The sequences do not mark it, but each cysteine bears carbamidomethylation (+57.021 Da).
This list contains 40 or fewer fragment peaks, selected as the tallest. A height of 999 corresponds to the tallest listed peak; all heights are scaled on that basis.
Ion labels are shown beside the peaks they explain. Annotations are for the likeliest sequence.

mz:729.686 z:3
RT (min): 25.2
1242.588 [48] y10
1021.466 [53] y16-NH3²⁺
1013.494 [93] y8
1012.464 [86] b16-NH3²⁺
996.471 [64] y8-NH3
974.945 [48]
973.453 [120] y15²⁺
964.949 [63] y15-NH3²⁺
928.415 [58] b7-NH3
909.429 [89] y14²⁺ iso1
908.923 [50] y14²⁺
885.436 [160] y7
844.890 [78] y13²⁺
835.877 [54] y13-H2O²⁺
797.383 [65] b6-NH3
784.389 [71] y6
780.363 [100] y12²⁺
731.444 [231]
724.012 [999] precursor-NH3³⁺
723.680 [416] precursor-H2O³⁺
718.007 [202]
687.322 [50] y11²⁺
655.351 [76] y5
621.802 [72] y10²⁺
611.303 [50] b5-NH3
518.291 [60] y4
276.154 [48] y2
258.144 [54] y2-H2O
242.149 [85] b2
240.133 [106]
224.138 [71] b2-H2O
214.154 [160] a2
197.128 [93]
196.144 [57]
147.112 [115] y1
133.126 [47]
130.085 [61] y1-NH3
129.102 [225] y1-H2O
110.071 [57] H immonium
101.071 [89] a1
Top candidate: QLEKEWMTQQTEHNKEK
ID confidence: high, 99%
Not ruled out: none found
Modifications: none
Molecular formula: C93H147N27O32S
Monoisotopic mass: 2186.0426 Da
Intensity explained: 83%
Order not shown by the fragments: Q1-L2, T8-Q9, N14-K15

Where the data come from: The biological source of the sample is Homo sapiens. Sample details: extract: whole proteome; method: triplex SILAC (light/medium/heavy), basic reversed-phase fractionation, Q Exactive; silac mix: light lenalidomide 1 uM, medium lenalidomide 10 uM, heavy DMSO; fraction: 18. The digestion used trypsin. The peptide ions were fragmented by HCD.